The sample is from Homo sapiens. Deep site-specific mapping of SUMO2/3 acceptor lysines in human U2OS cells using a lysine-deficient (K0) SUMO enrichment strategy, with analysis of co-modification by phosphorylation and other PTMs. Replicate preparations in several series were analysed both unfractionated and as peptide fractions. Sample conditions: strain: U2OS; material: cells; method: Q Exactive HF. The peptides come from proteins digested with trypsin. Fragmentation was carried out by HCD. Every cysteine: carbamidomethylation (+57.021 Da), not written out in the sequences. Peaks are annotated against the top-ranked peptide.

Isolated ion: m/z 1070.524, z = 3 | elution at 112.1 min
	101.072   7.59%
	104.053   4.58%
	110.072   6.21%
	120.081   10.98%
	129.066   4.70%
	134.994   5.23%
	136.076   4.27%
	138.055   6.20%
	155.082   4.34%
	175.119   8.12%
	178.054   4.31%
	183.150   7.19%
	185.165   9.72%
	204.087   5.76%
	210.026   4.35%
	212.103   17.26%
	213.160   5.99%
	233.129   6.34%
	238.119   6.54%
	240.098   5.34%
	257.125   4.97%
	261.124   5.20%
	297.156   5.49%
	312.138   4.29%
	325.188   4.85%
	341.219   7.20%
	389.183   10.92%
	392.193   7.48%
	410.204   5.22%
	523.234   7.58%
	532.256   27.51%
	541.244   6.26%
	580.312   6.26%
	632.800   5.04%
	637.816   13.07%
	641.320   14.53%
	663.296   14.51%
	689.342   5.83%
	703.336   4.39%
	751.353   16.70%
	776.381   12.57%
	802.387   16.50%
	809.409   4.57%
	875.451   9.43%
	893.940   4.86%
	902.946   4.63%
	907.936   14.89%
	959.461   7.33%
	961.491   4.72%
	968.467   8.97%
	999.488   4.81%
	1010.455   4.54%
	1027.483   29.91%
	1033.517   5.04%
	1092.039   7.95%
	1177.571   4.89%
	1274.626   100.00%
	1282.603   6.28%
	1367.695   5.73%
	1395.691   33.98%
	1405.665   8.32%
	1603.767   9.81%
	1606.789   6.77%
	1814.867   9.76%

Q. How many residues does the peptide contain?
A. 30 residues.

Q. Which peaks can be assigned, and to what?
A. y1 at 175.119, y4 at 532.256, y5 at 663.296, y6 at 776.381, y7 at 875.451, y9 at 1033.517, y11 at 1177.571, y12 at 1274.626, y12^2+ at 637.816, y13 at 1405.665, y13^2+ at 703.336, y15 at 1603.767, y15^2+ at 802.387, y17 at 1814.867, y17^2+ at 907.936, y21^2+ at 1092.039, b5 at 641.320, b7 at 809.409, b9 at 1027.483, b12 at 1282.603, b13 at 1395.691, b15 at 1606.789, b17^2+ at 902.946, b18^2+ at 968.467, b9-NH3 at 1010.455, b12-H2O^2+ at 632.800, b13-H2O^2+ at 689.342, b17-H2O^2+ at 893.940, b18-H2O^2+ at 959.461, a1 at 101.072, a9 at 999.488, a13 at 1367.695, int PG at 155.082, int VL-CO at 185.165, int PN at 212.103, int VL at 213.160, int LPN at 325.188, int PNPT at 410.204, int PNPTM at 541.244, int PGTLPN at 580.312, Imm-M at 104.053

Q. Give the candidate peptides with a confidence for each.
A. {"QRQPMPASMPGTLPNPTMPGSSAVLMPMER": "98%"}

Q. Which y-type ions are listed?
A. y1, y4, y5, y6, y7, y9, y11, y12, y13, y15, y17 and y21.

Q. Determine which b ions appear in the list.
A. b5, b7, b9, b12, b13, b15, b17 and b18.

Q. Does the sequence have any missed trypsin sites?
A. No cut occurred after R2, so the count is 1.

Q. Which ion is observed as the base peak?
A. Ion y12 is the peak at m/z 1274.626: the last 12 residues (PGSSAVLMPMER), charge 1+.